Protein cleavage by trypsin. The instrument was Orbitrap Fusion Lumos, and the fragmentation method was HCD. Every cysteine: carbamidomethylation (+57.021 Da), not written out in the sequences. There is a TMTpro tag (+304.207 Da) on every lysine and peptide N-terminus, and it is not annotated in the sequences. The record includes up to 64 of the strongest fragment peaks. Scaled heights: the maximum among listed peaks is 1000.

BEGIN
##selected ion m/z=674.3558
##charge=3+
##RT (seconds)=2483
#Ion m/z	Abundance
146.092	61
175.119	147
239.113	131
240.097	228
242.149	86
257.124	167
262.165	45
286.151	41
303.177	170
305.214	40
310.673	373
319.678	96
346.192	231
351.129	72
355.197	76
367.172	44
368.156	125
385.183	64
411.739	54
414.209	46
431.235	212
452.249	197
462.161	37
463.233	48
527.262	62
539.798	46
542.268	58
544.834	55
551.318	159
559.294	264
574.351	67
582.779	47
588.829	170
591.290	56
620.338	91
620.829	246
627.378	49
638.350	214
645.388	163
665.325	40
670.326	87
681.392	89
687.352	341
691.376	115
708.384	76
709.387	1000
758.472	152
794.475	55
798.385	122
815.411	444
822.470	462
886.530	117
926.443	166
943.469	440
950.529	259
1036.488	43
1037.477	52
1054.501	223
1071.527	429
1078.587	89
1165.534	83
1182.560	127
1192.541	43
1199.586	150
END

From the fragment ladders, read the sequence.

Neutral precursor mass: 2020.046 Da, from m/z 674.3558 at charge 3+.

Beginning at water plus a proton (19.018), read the y ions from the C-terminus:
y1 175.119: +156.101 = R
y2 303.177: +128.058 = Q
y3 431.235: +128.058 = Q
y4 559.294: +128.059 = Q
y5 687.352: +128.058 = Q
y6 815.411: +128.059 = Q
y7 943.469: +128.058 = Q
y8 1071.527: +128.058 = Q
y9 1199.586: +128.059 = Q
Gap between the last y ion and the whole peptide (MH+): 821.47 = an unresolved gap

The b series goes from the N-terminus, and its starting value is a proton (1.007):
b1 452.249: +451.242 = M(+15.99) with the terminal +304.21
b2 551.318: +99.069 = V
b3 638.350: +87.032 = S
b4 709.387: +71.037 = A
b5 822.470: +113.083 = L/I
b6 950.529: +128.059 = Q
b7 1078.587: +128.058 = Q

The peptide that matches is M[Oxidation]VSALQQQQQQQQR, with a calculated mass of 2020.044 Da. The masses do not tell L from I, so that choice is not read from the ladders.

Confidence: firm, 99%
Marked peaks: b4+ 709.387; b5+ 822.470; y6+ 815.411; y7+ 943.469; y8+ 1071.527; y5+ 687.352; y4+ 559.294; b6+ 950.529; y8-NH3+ 1054.501; b3+ 638.350; y3+ 431.235; b1+ 452.249; y2+ 303.177; internal QQ 257.124; y7-NH3+ 926.443; b4-CH4SO+ 645.388; b2+ 551.318; b5-CH4SO+ 758.472; y9+ 1199.586; y1+ 175.119; y9-NH3+ 1182.560; y6-NH3+ 798.385; b6-CH4SO+ 886.530; b4-H2O+ 691.376; b3-H2O+ 620.338; a4+ 681.392; b7+ 1078.587; y5-NH3+ 670.326; internal LQ 242.149; b3-CH4SO+ 574.351; internal QQQ 385.183; y4-NH3+ 542.268; a5+ 794.475; y3-NH3+ 414.209; y2-NH3+ 286.151; cleaved tag 305.214